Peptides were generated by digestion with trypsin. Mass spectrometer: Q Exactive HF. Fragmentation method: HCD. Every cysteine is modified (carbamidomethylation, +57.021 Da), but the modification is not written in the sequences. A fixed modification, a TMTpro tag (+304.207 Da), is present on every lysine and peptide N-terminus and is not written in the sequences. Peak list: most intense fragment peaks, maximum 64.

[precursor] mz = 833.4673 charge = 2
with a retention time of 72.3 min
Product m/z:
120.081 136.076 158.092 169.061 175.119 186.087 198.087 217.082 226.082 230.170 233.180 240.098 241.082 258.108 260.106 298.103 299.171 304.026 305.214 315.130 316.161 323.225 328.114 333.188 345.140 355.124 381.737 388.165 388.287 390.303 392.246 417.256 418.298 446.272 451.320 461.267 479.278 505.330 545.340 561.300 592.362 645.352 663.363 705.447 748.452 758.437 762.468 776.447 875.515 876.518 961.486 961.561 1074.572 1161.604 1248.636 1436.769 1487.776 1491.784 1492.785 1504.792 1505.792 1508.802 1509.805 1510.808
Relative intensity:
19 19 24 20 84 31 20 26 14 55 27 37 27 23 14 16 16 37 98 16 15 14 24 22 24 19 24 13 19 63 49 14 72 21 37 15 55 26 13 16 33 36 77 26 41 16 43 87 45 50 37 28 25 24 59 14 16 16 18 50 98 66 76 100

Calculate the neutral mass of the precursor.
It comes to 1664.920 Da, via (m/z − 1.00728) × 2.

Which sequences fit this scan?
LSSLGAQCVIASR
How sure: 99%
Other candidates: -

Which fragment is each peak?
175.119 y1, 333.188 y3, 446.272 y4, 545.340 y5, 961.486 y9, 1074.572 y10, 1161.604 y11, 1248.636 y12, 418.298 b1, 505.330 b2, 592.362 b3, 705.447 b4, 762.468 b5, 961.561 b7, 158.092 y1-NH3, 316.161 y3-NH3, 390.303 a1, 388.165 internal QCV, 305.214 intact tag

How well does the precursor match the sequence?
Theoretical m/z = 833.4675, thus error = -0.2 ppm.

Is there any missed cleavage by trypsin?
It has none.